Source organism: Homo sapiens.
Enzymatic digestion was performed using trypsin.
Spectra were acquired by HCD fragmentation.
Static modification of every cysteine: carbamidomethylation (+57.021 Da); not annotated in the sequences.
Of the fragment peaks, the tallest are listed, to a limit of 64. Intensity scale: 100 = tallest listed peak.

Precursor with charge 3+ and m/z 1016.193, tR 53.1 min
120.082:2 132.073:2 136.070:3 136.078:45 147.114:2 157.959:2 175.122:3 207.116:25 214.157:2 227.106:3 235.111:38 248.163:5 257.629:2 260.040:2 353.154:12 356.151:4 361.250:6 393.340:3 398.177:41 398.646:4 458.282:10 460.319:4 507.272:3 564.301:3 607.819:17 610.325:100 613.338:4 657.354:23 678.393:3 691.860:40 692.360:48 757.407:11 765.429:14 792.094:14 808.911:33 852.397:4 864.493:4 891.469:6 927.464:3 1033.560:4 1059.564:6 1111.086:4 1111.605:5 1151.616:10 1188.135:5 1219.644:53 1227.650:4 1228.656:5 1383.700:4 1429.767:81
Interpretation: [Carbamyl]-PKVQVEYKGETKSFYPEEVSSMVLTK
Estimated probability: 0.90
Chemical formula: C137H216N32O44S | Monoisotopic mass: 3045.5369 Da | Explained intensity: 64% | Taxon: Homo sapiens | Neutral mass: 3045.557 Da
Fragment assignments: Imm-F = 120.08; Imm-Y = 136.08; y1+ = 147.11; int SF-CO = 207.12; int PE = 227.11; int SF = 235.11; y2+ = 248.16; int PEE = 356.15; y3+ = 361.25; int SFY = 398.18; y4+ = 460.32; y11++ = 610.33; y6+ = 678.39; y12++ = 691.86; y12++ M+1 = 692.36; y7+ = 765.43; y14++ = 808.91; y8+ = 864.49; y11+ = 1219.64